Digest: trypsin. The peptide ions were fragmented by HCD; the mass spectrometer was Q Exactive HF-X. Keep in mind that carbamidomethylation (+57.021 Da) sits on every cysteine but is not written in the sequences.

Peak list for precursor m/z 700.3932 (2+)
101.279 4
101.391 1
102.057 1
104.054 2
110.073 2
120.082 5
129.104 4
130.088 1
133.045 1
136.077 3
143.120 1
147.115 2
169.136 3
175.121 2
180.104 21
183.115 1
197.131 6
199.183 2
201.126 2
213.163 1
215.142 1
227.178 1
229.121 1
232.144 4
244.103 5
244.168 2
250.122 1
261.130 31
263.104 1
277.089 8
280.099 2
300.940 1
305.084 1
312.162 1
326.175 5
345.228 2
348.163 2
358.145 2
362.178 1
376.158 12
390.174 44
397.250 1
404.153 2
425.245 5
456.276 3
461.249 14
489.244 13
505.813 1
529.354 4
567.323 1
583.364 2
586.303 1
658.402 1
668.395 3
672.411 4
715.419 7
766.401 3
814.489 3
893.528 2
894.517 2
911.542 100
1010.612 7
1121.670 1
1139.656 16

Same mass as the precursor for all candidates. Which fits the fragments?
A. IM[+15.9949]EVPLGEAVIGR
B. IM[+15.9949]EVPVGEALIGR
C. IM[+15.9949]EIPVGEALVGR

Best fit: B

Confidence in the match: high, 99%
Fragment annotation: y9 = 911.542, b3 = 390.174, b2 = 261.130, y11 = 1139.656, a4 = 461.249, b4 = 489.244, internal M[+15.9949]EV = 376.158, internal M[+15.9949]E = 277.089, y7 = 715.419, y10 = 1010.612, b2-64 = 197.131, b3-64 = 326.175, b4-64 = 425.245, y5 = 529.354, y2 = 232.144, y8 = 814.489, y9^2 = 456.276, prec-64^2 = 668.395, y9-17 = 894.517, y1 = 175.121, internal EV-28 = 201.126, internal LI-28 = 199.183, internal M[+15.9949]EV-18 = 358.145, y3 = 345.228, y9-18 = 893.528, Imm-M = 104.054, internal LI = 227.178, internal EV = 229.121, a3 = 362.178, internal PVGEAL = 567.323, y6 = 658.402, y10^2 = 505.813, Imm-E = 102.057, b5 = 586.303